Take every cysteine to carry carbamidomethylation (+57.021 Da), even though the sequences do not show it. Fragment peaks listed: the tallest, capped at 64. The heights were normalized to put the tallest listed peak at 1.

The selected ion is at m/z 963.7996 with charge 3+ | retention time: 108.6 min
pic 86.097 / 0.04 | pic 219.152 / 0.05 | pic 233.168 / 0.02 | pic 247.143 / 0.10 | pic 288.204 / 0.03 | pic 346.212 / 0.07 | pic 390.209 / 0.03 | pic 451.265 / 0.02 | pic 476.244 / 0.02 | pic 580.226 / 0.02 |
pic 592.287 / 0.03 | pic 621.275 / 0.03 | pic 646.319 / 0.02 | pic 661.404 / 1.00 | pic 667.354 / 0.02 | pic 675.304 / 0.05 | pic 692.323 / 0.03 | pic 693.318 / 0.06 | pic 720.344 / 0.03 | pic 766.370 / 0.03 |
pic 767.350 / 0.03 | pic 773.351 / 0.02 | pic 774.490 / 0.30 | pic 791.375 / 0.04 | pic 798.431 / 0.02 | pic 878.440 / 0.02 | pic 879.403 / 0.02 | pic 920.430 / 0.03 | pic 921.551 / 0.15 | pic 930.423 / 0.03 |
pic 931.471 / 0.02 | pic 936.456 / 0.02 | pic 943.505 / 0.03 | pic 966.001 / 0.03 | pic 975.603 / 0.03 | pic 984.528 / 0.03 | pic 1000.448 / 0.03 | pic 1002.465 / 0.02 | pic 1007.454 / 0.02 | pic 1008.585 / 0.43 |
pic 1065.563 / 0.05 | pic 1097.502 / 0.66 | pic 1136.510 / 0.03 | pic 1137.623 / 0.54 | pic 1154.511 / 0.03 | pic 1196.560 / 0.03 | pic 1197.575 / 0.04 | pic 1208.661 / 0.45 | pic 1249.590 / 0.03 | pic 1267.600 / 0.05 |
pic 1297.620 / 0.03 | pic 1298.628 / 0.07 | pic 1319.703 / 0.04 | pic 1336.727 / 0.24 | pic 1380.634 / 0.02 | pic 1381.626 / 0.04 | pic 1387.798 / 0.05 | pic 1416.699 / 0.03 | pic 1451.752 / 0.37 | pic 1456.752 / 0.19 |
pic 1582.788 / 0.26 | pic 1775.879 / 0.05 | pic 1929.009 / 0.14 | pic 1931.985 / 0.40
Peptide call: TAEDYLGETVTEAVITVPAYFNDSQR 0.90
Mods: none
Formula: C127H193N31O46
Error: +1.9 ppm
Bond coverage: 6 of 25
From protein: Chaperone protein DnaK (dnaK, C3K275)
Protein positions: 126-151
Taxon: Pseudomonas fluorescens
Order taken from the database: T1-Y5, L6-I15, A19-D23, S24-R26
Ion assignments:
| m/z | ion |
|---|---|
| 86.097 | Imm-L/I |
| 390.209 | y3 |
| 580.226 | b5 |
| 675.304 | b6-H2O |
| 1000.448 | y8 |
| 1097.502 | y9 |
| 1196.560 | y10 |
| 1297.620 | y11 |

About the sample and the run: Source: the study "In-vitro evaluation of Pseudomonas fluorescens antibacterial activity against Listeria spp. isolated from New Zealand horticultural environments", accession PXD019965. Sample from Pseudomonas fluorescens. Recorded for this sample: material: cells; medium: BHI broth; time: 24 h growth; extract: whole-cell lysate, tryptic digest. The protein sample was treated with trypsin for digestion. Data were collected on TripleTOF 6600.